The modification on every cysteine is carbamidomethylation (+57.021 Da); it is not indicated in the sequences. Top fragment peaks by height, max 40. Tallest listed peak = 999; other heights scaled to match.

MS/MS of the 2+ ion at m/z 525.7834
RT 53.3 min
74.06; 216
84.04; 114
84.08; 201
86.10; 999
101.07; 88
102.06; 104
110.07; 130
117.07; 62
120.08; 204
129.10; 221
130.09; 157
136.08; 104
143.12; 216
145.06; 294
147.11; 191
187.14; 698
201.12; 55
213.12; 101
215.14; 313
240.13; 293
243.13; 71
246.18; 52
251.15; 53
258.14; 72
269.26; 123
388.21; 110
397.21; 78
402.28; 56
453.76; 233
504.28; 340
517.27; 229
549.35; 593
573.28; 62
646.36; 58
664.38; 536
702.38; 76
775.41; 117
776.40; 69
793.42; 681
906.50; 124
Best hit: [Carbamyl]-TLEDFRVK
How sure: confident
Modifications: carbamylation on the N-terminus
Calculated mass: 1049.5506 Da
Intensity explained: 75%
Bond coverage: 7 of 7
Observed mass: 1049.552 Da
Stretches of unproven order: none
Fragment matches: 147.11 is y_1; 246.18 is y_2; 402.28 is y_3; 549.35 is y_4; 664.38 is y_5; 793.42 is y_6; 397.21 is y_6 2+; 906.50 is y_7; 453.76 is y_7 2+; 145.06 is b_1; 258.14 is b_2; 129.10 is y_1-H2O; 130.09 is y_1-NH3; 646.36 is y_5-H2O; 775.41 is y_6-H2O; 388.21 is y_6-H2O 2+; 240.13 is b_2-H2O; 117.07 is a_1; 517.27 is p-NH3 2+; 215.14 is int. LE-CO; 243.13 is int. LE; 74.06 is immonium T; 84.04 is immonium E-H2O; 84.08 is immonium K-NH3; 86.10 is immonium L/I; 102.06 is immonium E; 120.08 is immonium F

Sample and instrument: The sample derives from Homo sapiens. Sample conditions: strain: U2OS; treatment: hydroxyurea; time: 2 h; extract: His10-SUMO-2 conjugate purification (denaturing). The digestion used trypsin. Note that fragmentation was by HCD.